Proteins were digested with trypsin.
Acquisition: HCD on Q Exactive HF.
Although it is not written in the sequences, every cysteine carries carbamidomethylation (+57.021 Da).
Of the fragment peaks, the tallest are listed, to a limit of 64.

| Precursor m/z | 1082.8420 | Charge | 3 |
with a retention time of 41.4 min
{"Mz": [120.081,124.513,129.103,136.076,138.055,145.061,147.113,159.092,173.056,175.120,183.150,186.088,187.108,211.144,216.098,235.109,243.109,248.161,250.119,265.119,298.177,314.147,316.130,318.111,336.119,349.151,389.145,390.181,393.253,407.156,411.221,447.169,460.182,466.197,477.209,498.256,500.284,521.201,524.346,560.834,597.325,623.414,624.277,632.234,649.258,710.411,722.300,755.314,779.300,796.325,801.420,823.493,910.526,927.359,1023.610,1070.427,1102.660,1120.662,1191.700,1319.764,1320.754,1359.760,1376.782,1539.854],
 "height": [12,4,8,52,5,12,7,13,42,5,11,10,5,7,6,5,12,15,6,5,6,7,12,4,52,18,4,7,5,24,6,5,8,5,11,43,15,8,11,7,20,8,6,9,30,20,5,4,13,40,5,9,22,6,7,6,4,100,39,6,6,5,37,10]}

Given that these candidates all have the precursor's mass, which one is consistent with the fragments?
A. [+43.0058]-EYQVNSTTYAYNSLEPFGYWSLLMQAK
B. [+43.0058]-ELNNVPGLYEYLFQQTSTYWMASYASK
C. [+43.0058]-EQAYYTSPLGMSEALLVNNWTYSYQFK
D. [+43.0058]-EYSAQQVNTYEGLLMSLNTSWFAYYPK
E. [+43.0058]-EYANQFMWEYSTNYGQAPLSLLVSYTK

[+43.0058]-EYANQFMWEYSTNYGQAPLSLLVSYTK, option E. Count of matched b and y ions: 3 for A, 2 for B, 2 for C, 3 for D and 22 for E.

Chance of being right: 90%
Fragment ions: 1120.662 y10 | 136.076 imm(Y) | 336.119 b2 | 498.256 y4 | 173.056 b1 | 796.325 b6 | 1191.700 y11 | 1376.782 y13 | 649.258 b5 | 407.156 b3 | 910.526 y8 | 710.411 y6 | 597.325 y5 | 349.151 YAN internal | 248.161 y2 | 159.092 imm(W) | 779.300 b6-NH3 | 145.061 a1 | 120.081 imm(F) | 243.109 NQ internal | 316.130 WE internal | 183.150 PL-CO internal | 524.346 PLSLL internal | 477.209 YANQ internal | 186.088 AN internal | 1539.854 y14 | 823.493 y7 | 632.234 b5-NH3 | 521.201 b4 | 129.103 y1-H2O | 623.414 PLSLLV internal | 1023.610 y9 | 314.147 ANQ internal | 211.144 PL internal | 147.113 y1 | 560.834 y10++ | 411.221 y3 | 927.359 b7 | 1319.764 y12 | 216.098 TN internal | 298.177 PLS internal | 466.197 YSTN internal | 447.169 MWE internal | 265.119 YT internal | 1359.760 y13-NH3 | 235.109 YA internal | 187.108 VS internal | 1102.660 y10-H2O | 389.145 b3-H2O | 318.111 b2-H2O